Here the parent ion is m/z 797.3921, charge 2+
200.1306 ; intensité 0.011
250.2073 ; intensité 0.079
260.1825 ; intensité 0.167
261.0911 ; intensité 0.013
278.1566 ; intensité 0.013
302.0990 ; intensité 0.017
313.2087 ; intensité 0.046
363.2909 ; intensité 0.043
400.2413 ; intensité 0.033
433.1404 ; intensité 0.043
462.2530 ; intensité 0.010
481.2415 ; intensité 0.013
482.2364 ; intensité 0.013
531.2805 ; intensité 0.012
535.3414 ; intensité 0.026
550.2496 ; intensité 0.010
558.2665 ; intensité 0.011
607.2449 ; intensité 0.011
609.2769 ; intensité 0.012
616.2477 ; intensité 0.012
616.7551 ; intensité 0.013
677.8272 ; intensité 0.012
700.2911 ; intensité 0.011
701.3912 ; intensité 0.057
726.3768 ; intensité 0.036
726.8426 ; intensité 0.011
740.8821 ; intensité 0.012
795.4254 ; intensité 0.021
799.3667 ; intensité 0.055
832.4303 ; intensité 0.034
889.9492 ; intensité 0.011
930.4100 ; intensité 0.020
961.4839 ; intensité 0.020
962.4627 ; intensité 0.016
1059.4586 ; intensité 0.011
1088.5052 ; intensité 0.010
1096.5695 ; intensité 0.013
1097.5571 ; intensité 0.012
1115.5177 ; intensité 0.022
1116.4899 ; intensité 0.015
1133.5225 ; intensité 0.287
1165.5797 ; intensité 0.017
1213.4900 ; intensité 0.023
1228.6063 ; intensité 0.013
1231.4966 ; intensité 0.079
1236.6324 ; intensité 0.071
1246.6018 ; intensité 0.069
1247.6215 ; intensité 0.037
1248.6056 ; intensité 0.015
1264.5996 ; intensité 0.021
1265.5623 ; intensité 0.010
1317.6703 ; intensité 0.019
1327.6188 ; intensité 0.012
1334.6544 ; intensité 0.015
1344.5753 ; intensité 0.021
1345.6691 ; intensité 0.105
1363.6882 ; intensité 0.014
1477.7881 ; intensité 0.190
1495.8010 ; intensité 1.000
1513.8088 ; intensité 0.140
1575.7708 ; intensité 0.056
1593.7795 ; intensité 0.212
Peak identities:
ion	m/z
y2	250.2073
y3	363.2909
y5	535.3414
y7	795.4254
y10	1096.5695
b2	260.1825
b6	700.2911
b7	799.3667
b8	930.4100
b9	1059.4586
b11	1231.4966
b11^2	616.2477
b12	1344.5753
y11-H3PO4	1165.5797
y12-H3PO4	1236.6324
b3-H2O	313.2087
b4-H3PO4	400.2413
b5-H3PO4	531.2805
b7-H3PO4	701.3912
b8-H3PO4	832.4303
b9-H3PO4	961.4839
b9-H3PO4^2	481.2415
b11-H3PO4	1133.5225
b11-H2O	1213.4900
b11-H2O^2	607.2449
b12-H3PO4	1246.6018
b13-H3PO4	1345.6691
precursor	1593.7795
internal EGD	302.0990
internal MEGD	433.1404
b11^2 M+1	616.7551
Best candidate: R[Label:13C(6)]PAS[Phospho]MAVMEGDLVK[Label:2H(4)] [0.99]
PTMs: a heavy SILAC label on R1, phosphorylation on S4 and a SILAC label on K14 | Formula: C57[13C]6H107[2H]4N18O23PS2 | Mass error: -0.3 ppm | Matched intensity: 48% | Bond coverage: 8 of 13 | Source protein: Rho GTPase-activating protein 17 (ARHGAP17, Q68EM7) | Measured neutral mass: 1592.770 Da

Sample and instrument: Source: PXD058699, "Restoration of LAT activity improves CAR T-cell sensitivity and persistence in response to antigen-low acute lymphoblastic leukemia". The sample material stems from Homo sapiens. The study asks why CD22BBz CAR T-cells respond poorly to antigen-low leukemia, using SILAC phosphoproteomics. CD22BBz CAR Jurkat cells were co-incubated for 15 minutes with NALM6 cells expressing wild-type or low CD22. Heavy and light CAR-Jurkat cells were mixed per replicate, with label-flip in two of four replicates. Protease for the digest: trypsin. Data were collected on Q Exactive HF-X. These are deconvoluted peaks, so an ion of higher charge, the precursor included, can appear at its 1+ m/z.